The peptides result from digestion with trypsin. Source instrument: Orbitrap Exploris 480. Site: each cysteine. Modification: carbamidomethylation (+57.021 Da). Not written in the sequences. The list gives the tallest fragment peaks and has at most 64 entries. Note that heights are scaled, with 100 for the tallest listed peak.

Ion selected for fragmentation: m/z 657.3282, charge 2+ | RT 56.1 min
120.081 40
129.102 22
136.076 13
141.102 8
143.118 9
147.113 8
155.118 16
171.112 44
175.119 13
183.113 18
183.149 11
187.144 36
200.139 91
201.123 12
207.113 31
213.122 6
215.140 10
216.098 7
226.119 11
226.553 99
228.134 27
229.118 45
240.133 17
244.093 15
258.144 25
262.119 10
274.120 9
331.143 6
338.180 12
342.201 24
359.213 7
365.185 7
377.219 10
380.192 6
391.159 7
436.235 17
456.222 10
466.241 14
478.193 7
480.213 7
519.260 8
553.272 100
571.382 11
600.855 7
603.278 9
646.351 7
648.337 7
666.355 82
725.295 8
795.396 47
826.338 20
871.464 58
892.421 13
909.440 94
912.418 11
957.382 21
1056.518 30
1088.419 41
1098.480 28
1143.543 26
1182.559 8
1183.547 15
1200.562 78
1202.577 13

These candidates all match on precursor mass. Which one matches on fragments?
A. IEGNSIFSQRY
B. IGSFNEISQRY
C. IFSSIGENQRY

IGSFNEISQRY, candidate B. The b and y ion matches total 4 for A, 12 for B and 3 for C.

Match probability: 99%
Fragment annotation: 553.27 -> y4; 909.44 -> y7; 666.36 -> y5; 1200.56 -> y10; 795.40 -> y6; 171.11 -> b2; 120.08 -> immonium F; 1056.52 -> y8; 1143.54 -> y9; 258.14 -> b3; 183.11 -> internal-IS-H2O; 240.13 -> b3-H2O; 244.09 -> internal-NE; 466.24 -> y3; 892.42 -> y7-NH3; 136.08 -> immonium Y; 201.12 -> internal-IS; 338.18 -> y2; 262.12 -> internal-FN; 143.12 -> a2; 1182.56 -> y10-H2O; 519.26 -> b5; 391.16 -> internal-FNE; 478.19 -> internal-SFNE; 216.10 -> internal-SQ